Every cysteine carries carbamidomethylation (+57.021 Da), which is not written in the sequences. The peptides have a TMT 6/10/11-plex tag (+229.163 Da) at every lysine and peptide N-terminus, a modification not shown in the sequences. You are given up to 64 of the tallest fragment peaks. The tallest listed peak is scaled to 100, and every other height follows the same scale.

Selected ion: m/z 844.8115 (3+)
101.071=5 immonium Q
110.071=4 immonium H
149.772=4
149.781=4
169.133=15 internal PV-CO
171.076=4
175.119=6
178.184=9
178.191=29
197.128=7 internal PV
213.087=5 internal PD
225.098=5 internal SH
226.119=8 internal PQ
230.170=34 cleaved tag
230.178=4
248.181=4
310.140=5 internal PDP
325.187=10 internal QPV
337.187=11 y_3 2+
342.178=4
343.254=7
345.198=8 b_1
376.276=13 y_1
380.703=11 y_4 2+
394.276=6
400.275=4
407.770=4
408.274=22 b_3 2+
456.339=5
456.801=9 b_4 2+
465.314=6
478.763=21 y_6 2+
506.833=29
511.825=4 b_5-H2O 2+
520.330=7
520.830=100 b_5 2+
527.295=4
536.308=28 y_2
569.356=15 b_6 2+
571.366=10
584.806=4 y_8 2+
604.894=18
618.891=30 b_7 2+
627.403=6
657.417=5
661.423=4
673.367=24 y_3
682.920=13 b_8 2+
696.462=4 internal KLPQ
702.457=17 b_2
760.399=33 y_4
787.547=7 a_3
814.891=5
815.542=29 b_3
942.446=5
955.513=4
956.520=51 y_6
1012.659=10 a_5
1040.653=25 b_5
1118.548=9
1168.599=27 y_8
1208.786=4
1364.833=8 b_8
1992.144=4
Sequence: DKLPQPVQPDPVSHCK (99%)
PTMs: only the fixed ones
Precursor error: -0.5 ppm
Share of listed intensity explained: 74%
Backbone bonds with an ion: 13 of 15
Measured neutral mass: 2531.413 Da
Residues the ladder does not order: P9-D10, P11-V12

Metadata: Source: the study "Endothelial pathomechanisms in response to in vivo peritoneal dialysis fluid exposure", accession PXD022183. Species: Homo sapiens. The protease used was trypsin. These are HCD spectra acquired on Q Exactive.